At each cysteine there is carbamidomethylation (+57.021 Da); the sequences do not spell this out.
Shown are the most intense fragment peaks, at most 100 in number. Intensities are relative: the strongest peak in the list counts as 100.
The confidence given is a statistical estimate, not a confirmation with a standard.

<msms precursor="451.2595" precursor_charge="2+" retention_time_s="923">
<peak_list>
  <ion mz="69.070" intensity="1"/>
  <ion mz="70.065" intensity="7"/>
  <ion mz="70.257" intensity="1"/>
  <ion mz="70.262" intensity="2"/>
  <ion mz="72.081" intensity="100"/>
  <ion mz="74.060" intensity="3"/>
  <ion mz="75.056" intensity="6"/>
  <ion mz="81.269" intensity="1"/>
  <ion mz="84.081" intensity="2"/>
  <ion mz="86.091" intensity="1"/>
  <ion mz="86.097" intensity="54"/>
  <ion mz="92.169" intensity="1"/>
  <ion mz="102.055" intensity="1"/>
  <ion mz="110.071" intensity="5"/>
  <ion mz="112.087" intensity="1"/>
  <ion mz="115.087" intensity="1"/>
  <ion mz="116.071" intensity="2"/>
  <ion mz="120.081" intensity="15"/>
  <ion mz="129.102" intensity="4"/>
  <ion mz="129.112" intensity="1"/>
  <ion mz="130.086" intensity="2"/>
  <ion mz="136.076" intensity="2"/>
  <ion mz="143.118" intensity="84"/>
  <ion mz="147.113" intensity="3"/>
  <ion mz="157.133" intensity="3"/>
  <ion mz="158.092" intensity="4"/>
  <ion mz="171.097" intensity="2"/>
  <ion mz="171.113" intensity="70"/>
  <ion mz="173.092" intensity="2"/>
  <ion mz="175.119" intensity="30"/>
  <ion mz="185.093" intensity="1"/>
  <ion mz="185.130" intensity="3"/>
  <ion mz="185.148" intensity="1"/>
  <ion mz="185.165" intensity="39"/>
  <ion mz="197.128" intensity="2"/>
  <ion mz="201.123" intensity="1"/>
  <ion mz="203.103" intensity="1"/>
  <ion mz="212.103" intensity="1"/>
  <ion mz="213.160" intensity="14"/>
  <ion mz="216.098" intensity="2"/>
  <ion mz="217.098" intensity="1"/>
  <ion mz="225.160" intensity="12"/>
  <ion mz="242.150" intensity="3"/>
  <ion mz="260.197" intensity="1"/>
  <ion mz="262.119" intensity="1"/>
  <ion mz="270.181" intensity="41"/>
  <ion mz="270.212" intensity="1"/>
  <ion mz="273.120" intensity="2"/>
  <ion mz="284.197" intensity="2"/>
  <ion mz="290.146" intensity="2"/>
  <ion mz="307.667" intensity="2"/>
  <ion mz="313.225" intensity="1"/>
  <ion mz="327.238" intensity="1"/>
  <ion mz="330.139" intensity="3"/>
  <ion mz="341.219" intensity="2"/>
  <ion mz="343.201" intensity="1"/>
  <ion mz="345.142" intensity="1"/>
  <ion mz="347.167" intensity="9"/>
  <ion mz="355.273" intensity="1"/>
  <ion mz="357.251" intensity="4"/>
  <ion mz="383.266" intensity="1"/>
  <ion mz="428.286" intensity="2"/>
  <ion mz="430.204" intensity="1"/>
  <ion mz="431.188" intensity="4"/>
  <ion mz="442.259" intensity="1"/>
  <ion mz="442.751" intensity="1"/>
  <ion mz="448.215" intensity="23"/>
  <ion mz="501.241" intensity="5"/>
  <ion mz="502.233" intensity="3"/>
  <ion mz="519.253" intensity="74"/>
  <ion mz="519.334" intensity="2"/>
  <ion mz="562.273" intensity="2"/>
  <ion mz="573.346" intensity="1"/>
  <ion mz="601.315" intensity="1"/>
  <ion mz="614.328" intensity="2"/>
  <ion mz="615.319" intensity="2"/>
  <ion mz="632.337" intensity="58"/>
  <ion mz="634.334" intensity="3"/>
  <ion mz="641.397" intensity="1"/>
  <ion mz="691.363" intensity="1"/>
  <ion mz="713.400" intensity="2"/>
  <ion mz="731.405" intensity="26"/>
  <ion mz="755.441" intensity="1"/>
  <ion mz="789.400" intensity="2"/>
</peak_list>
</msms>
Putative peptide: GIVIATGDR
How sure: 99%
Calculated monoisotopic mass: 900.5029 Da
Bond coverage: 7 of 8
Source protein: Sodium/potassium-transporting ATPase subunit alpha-2 (Atp1a2, Q6PIE5)
Residues: 254-262
Protein's organism: Mus musculus
Order not shown by the fragments: G1-I2
Annotated peaks: imm. V (72.081); imm. T (74.060); imm. L/I (86.097); imm. R-NH3 (112.087); imm. R (129.112); a2 (143.118); int. IA-CO (157.133); y1-NH3 (158.092); b2 (171.113); int. AT (173.092); y1 (175.119); int. IA (185.130); int. IV-CO (185.165); int. IV (213.160); y4-NH3++ (216.098); b3 (270.181); y2-NH3 (273.120); int. VIA (284.197); y2 (290.146); y6-H2O++ (307.667); y3-NH3 (330.139); int. ATGD (345.142); y3 (347.167); a4 (355.273); b4 (383.266); y4-H2O (430.204); y4-NH3 (431.188); prec-NH3++ (442.751); y4 (448.215); y5-H2O (501.241); y5 (519.253); y6-H2O (614.328); y6 (632.337); y7-H2O (713.400); y7 (731.405)

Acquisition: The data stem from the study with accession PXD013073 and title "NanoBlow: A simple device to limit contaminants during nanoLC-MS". The origin of the sample is Mus musculus. Whole mouse brain lysed in SDC, reduced/alkylated, trypsin digested, HLB-SPE cleanup; Easy-nLC 1000 with 7 cm C18-AQ column, 12 or 120 min gradients, Q Exactive positive mode, top-15 DDA HCD. The sample: material: brain tryptic digest; dose: 500 ng peptide injected. The protease here was trypsin. The measurements used Q Exactive as the mass spectrometer and HCD for fragmentation.